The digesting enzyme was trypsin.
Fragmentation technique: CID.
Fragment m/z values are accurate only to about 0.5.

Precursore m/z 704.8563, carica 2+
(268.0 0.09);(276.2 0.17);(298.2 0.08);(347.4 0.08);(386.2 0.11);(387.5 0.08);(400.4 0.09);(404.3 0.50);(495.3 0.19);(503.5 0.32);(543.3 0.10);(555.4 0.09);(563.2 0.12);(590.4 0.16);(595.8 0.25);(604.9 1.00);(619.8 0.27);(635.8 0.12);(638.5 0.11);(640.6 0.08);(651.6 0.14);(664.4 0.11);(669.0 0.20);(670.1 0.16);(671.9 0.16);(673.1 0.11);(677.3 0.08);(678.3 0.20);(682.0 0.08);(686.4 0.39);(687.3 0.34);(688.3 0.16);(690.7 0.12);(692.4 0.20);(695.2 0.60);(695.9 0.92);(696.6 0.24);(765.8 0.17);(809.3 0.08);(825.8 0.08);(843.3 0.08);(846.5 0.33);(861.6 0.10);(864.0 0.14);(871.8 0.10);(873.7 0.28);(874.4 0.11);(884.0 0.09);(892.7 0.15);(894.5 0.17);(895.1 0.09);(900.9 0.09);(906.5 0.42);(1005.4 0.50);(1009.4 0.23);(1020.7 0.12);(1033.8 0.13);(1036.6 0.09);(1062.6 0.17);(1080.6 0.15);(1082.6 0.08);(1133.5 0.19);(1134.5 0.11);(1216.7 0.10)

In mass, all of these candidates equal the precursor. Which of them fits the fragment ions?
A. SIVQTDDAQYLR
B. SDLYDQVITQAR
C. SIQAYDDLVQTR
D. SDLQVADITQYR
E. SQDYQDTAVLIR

C, peptide SIQAYDDLVQTR. Matched b and y ions: 3 for A, 1 for B, 13 for C, 1 for D and 0 for E.

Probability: 99%
Fragment ions: y10++ at 604.9, precursor-H2O++ at 695.9, b9 at 1005.4, y3 at 404.3, b8 at 906.5, y7 at 846.5, y4 at 503.5, y8 at 1009.4, b6 at 678.3, b10 at 1133.5, y2 at 276.2, y9-H2O at 1062.6, y9 at 1080.6, b5 at 563.2, y3-H2O at 386.2, b10 isotope at 1134.5, b11-H2O at 1216.7, b4 at 400.4